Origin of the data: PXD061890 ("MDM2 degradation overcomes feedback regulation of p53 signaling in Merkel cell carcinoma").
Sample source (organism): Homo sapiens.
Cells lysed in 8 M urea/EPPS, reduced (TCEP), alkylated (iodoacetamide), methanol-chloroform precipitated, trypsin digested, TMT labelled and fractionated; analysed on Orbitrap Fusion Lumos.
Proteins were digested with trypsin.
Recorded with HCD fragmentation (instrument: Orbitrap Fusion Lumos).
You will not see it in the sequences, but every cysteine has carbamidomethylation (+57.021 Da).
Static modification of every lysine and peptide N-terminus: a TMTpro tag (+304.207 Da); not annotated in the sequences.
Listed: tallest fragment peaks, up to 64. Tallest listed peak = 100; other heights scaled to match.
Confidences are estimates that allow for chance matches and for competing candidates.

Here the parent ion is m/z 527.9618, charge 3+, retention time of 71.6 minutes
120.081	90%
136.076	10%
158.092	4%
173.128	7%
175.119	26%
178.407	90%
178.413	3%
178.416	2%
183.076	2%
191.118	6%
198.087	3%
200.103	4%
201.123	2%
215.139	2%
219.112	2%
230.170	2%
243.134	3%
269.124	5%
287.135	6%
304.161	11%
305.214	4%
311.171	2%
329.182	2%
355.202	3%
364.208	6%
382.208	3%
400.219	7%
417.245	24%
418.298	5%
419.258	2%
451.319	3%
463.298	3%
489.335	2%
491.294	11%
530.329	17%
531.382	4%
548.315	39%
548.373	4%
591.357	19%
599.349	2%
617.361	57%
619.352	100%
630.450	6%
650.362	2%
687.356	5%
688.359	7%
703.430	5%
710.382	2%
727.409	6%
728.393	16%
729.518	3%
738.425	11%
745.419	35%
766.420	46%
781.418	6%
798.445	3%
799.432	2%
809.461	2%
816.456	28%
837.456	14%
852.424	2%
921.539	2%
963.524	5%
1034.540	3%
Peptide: WGAFAQSILER
Reliability: firm
Formula: C67[13C]7H113N17[15N]2O19 | Matched intensity: 77% | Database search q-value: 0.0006 | From protein: DNA topoisomerase 3-alpha (TOP3A, Q13472) | Position in protein: 389-399 | Taxon: Homo sapiens | Precursor neutral mass: 1580.864 Da | Residues whose order the peaks leave open: none
Identified fragments: 120.08 (Imm-F), 158.09 (y1-NH3), 173.13 (internal SI-CO), 175.12 (y1), 191.12 (internal AF-CO), 200.10 (internal AQ), 201.12 (internal SI), 215.14 (internal LE-CO), 219.11 (internal AF), 243.13 (internal LE), 287.14 (y2-NH3), 304.16 (y2), 305.21 (intact tag), 311.17 (internal QSI-H2O), 329.18 (internal QSI), 364.21 (y6-H2O²⁺), 400.22 (y3-NH3), 417.25 (y3), 463.30 (a1), 491.29 (b1), 530.33 (y4), 548.32 (b2), 591.36 (a3), 599.35 (y5-H2O), 617.36 (y5), 619.35 (b3), 727.41 (y6-H2O), 728.39 (y6-NH3), 738.43 (a4), 745.42 (y6), 766.42 (b4), 798.45 (y7-H2O), 799.43 (y7-NH3), 809.46 (a5), 816.46 (y7), 837.46 (b5), 963.52 (y8), 1034.54 (b7-H2O)